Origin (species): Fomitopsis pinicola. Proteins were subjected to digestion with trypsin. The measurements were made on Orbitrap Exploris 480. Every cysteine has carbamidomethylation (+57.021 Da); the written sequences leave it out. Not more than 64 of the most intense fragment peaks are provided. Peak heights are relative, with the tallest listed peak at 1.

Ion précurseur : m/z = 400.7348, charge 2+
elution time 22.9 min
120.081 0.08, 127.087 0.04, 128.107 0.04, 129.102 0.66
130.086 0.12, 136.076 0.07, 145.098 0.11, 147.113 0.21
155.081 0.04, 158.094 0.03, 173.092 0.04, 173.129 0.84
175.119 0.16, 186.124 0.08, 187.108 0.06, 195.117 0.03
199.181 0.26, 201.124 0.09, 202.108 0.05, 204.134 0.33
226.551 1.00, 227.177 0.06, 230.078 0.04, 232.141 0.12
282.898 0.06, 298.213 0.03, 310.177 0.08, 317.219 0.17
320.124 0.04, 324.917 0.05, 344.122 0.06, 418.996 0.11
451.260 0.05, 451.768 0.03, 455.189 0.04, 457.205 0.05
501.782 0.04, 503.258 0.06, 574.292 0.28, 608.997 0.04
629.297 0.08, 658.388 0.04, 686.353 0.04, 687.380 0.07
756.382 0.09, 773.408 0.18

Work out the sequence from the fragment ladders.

Since the precursor at m/z 400.7348 has charge 2+, its neutral mass is 799.455 Da.

Start at 19.018 (water plus a proton) and follow the y series from the C-terminus:
y1 175.119: +156.101 = R
y2 232.141: +57.022 = G
y? 503.258: +271.117 = a gap (could be D + R, in either order)
y? 574.292: +71.034 = A
y? 687.380: +113.088 = L/I
From: last y ion; to: whole peptide (MH+); difference: 113.08 = L/I

The b ions, taken from the N-terminus, build up from a proton (1.007):
b2 227.177: +226.170 = a gap consistent with L/I + L/I
b3 298.213: +71.036 = A

The steps fix LLA[gap 271.117]GR, where a mass stands for residues that they leave open. I and L are not distinguished.

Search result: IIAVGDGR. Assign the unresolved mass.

271.117 Da is VGD, whose residues add up to 271.117.
Its calculated mass is 799.455 Da, and the precursor gives 799.455.

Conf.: 95%
Fragment matches:
  175.119 y1
  232.141 y2
  503.258 y5
  574.292 y6
  687.380 y7
  227.177 b2
  298.213 b3
  158.094 y1-NH3
  199.181 a2